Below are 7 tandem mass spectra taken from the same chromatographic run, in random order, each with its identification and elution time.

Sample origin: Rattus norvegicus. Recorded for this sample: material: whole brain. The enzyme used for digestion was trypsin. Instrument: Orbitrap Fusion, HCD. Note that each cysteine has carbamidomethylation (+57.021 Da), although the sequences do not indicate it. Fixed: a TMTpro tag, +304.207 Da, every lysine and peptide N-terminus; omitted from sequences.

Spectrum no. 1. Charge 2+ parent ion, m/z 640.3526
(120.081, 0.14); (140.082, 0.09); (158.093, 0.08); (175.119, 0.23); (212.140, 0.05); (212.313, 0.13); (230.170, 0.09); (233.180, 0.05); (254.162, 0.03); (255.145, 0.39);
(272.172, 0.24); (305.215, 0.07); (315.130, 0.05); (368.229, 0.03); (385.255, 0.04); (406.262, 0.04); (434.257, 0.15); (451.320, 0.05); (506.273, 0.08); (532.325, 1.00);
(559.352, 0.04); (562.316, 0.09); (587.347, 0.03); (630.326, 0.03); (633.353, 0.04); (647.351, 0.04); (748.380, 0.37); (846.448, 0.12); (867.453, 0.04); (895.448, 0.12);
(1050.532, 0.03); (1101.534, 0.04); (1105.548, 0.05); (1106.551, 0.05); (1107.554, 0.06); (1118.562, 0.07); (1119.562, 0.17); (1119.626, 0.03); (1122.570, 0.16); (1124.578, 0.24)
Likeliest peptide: EQADFLPR
Posterior probability: 99%
Next best: none found
Peaks accounted for: 175.119: y1 | 272.172: y2 | 385.255: y3 | 532.325: y4 | 647.351: y5 | 846.448: y7 | 434.257: b1 | 562.316: b2 | 633.353: b3 | 748.380: b4 | 895.448: b5 | 158.093: y1-NH3 | 254.162: y2-H2O | 255.145: y2-NH3 | 368.229: y3-NH3 | 630.326: y5-NH3 | 406.262: a1 | 867.453: a5 | 315.130: int QAD | 120.081: Imm-F | 305.215: tag ion
RT (min): 34.4

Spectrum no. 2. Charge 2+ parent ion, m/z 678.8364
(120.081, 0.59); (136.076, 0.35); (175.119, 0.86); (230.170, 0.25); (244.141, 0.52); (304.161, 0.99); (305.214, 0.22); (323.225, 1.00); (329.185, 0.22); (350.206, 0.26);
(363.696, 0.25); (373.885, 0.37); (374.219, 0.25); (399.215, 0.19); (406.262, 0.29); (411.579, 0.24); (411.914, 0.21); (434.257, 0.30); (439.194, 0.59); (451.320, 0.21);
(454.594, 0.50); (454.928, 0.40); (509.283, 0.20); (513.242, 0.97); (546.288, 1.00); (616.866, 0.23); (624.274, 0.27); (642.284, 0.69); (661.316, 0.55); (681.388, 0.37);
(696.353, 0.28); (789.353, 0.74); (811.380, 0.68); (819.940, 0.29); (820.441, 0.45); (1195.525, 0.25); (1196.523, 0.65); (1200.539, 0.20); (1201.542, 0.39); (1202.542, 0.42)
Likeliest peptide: EFDDLEER
Posterior probability: 99%
Next best: none found
Peaks accounted for: 175.119: y1 | 304.161: y2 | 546.288: y4 | 661.316: y5 | 434.257: b1 | 696.353: b3 | 811.380: b4 | 406.262: a1 | 120.081: Imm-F | 305.214: tag ion
RT (min): 30.2

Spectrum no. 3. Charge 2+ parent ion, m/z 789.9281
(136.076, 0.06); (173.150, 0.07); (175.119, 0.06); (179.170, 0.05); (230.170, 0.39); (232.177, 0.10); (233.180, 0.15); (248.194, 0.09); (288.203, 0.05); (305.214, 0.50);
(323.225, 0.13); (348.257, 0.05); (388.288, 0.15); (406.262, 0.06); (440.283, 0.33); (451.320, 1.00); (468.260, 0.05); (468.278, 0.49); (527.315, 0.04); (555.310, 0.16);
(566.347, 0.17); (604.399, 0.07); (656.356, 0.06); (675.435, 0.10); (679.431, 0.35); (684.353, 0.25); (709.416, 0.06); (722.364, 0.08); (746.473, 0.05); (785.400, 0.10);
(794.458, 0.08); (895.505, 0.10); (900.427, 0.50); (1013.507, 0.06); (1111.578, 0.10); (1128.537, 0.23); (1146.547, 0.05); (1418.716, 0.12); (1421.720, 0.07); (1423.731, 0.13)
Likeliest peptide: YSETDLDK
Posterior probability: 99%
Next best: none found
Peaks accounted for: 451.320: y1 | 566.347: y2 | 679.431: y3 | 794.458: y4 | 895.505: y5 | 1111.578: y7 | 468.278: b1 | 555.310: b2 | 684.353: b3 | 785.400: b4 | 900.427: b5 | 1013.507: b6 | 1128.537: b7 | 440.283: a1 | 527.315: a2 | 656.356: a3 | 136.076: Imm-Y | 305.214: tag ion
RT (min): 29.1

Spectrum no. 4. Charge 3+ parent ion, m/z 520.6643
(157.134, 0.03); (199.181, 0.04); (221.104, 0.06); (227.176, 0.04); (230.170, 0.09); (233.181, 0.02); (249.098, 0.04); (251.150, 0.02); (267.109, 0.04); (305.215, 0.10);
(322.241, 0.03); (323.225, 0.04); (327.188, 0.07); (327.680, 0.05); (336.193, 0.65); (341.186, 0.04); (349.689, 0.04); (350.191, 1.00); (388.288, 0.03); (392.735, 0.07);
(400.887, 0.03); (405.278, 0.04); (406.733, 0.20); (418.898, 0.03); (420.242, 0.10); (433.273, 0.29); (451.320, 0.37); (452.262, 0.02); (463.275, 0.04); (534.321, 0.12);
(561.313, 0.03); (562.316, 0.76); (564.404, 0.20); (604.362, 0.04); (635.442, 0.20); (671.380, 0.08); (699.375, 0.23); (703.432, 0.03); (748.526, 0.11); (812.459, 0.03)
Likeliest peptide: QEHLLALK
Posterior probability: 99%
Next best: none found
Peaks accounted for: 451.320: y1 | 564.404: y2 | 635.442: y3 | 748.526: y4 | 433.273: b1 | 562.316: b2 | 699.375: b3 | 350.191: b3++ | 812.459: b4 | 406.733: b4++ | 463.275: b5++ | 341.186: b3-H2O++ | 405.278: a1 | 534.321: a2 | 671.380: a3 | 199.181: int LL-CO | 227.176: int LL | 249.098: int EH-H2O | 251.150: int HL | 267.109: int EH | 305.215: tag ion
RT (min): 38.5

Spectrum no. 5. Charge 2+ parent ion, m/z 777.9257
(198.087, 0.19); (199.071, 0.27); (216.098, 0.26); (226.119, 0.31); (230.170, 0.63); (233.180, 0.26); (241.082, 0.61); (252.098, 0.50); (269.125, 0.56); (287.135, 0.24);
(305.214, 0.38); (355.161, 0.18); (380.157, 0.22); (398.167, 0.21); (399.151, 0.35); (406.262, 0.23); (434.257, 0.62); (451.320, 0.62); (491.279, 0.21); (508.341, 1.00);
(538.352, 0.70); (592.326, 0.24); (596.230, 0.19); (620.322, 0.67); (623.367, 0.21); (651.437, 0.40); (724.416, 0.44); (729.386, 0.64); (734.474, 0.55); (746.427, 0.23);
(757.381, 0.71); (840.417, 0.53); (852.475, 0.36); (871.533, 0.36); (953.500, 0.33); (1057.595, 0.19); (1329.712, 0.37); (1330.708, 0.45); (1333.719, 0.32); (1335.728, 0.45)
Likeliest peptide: EGEHM[+15.9949]LSK
Posterior probability: 99%
Next best: none found
Peaks accounted for: 451.320: y1 | 538.352: y2 | 651.437: y3 | 434.257: b1 | 491.279: b2 | 620.322: b3 | 757.381: b4 | 734.474: y4-CH4SO | 871.533: y5-CH4SO | 1057.595: y7-CH4SO | 840.417: b5-CH4SO | 953.500: b6-CH4SO | 406.262: a1 | 592.326: a3 | 729.386: a4 | 305.214: tag ion
RT (min): 11.0

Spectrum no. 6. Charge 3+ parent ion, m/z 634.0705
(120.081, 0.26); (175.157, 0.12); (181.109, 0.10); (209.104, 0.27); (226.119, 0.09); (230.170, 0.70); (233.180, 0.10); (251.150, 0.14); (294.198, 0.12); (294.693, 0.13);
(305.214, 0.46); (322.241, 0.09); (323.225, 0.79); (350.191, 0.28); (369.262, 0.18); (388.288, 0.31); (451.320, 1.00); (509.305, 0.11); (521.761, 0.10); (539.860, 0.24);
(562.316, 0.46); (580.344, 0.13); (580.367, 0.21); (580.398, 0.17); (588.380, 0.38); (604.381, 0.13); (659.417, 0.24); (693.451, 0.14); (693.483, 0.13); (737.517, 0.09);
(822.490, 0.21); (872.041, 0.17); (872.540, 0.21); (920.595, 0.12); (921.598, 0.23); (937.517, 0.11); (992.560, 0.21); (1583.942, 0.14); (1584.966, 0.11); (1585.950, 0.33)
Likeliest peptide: KILDELEK
Posterior probability: 99%
Next best: none found
Peaks accounted for: 451.320: y1 | 580.367: y2 | 693.451: y3 | 822.490: y4 | 937.517: y5 | 737.517: b1 | 369.262: b1++ | 539.860: b4++ | 604.381: b5++ | 305.214: tag ion
RT (min): 53.5

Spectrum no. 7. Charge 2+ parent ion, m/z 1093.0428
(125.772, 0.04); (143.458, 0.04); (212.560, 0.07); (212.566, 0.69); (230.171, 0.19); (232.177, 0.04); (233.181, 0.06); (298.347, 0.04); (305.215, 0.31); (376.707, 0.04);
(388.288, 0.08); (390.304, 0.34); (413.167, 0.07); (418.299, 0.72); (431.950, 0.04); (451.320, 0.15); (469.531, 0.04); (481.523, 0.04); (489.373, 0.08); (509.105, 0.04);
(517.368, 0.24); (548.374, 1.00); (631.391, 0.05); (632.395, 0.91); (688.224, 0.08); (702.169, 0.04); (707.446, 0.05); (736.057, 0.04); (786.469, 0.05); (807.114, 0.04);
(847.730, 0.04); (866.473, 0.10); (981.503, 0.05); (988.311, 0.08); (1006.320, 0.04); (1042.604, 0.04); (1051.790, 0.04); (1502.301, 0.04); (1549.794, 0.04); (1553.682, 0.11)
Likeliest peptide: LVDPGEECDCGTPK
Posterior probability: 99%
Next best: none found
Peaks accounted for: 451.320: y1 | 548.374: y2 | 866.473: y5 | 981.503: y6 | 1553.682: y11 | 418.299: b1 | 517.368: b2 | 632.395: b3 | 786.469: b5 | 390.304: a1 | 489.373: a2 | 413.167: int PGEE | 688.224: int PGEECD | 305.215: tag ion
RT (min): 36.4